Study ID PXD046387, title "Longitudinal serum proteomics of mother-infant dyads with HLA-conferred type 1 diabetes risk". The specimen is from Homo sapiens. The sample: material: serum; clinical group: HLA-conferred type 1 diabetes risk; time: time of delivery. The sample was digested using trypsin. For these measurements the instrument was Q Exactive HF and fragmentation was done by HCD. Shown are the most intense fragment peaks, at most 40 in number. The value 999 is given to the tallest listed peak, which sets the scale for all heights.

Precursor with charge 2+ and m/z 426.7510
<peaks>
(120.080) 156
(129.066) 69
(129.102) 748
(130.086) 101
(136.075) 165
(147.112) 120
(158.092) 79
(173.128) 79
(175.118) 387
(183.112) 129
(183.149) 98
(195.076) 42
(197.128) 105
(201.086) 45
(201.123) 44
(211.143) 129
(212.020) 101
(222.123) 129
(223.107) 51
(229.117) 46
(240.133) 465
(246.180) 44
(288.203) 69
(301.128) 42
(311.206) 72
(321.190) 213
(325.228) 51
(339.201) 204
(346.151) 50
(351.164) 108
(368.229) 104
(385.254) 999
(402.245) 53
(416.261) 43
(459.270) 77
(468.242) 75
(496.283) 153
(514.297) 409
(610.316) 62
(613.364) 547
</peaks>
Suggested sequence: [-17.0265]-QKVEPLR (99%)
Mods: cyclisation to pyroglutamate on the N-terminus
Chemical formula: C38H65N11O11
Calculated monoisotopic mass: 851.4865 Da
Precursor mass error: +1.1 ppm
Explained intensity: 64%
Bonds covered: 5 of 6
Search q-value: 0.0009
Source protein: Apolipoprotein A-I (APOA1, P02647)
Position in protein: 141-147
Organism: Homo sapiens
Observed mass: 851.487 Da
Assigned peaks: 158.092: y1-NH3+, 175.118: y1+, 183.149: PL-CO internal, 201.123: VE-CO internal, 211.143: PL internal, 222.123: b2-H2O+, 223.107: b2-NH3+, 229.117: VE internal, 240.133: b2+, 288.203: y2+, 311.206: a3+, 321.190: b3-H2O+, 339.201: b3+, 368.229: y3-NH3+, 385.254: y3+, 468.242: b4+, 496.283: y4-H2O+, 514.297: y4+, 613.364: y5+